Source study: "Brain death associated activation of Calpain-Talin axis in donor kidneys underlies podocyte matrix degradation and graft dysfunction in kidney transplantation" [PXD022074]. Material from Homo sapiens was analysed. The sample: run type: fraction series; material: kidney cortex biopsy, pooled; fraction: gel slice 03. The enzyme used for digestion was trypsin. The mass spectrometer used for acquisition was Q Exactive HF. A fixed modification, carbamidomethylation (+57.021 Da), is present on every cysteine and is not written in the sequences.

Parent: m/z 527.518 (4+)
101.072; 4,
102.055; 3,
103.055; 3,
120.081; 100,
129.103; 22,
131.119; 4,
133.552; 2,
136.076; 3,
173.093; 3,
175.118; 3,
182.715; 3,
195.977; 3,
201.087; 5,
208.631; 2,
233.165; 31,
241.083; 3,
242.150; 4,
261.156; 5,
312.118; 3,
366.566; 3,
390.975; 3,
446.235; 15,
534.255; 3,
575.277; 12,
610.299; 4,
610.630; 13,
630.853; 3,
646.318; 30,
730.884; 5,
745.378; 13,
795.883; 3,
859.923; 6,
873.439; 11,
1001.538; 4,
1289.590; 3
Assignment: FLQEEAEKMKQVAEEAAR - 99%
Calculated mass: 2106.0416 Da
Protein: Plectin (PLEC, Q15149)
Organism: Homo sapiens
Neutral mass: 2106.043 Da
Order not fixed by the main ion series: F1-L2, A6-M9, E15-A17
Ions assigned: 101.072: imm Q | 102.055: imm E | 120.081: imm F | 173.093: internal-EA-CO | 175.118: y1+ | 201.087: internal-EA | 233.165: a2+ | 242.150: internal-LQ | 261.156: b2+ | 446.235: y4+ | 575.277: y5+ | 646.318: y6+ | 730.884: y13++ | 745.378: y7+ | 859.923: y15++ | 873.439: y8+ | 1001.538: y9+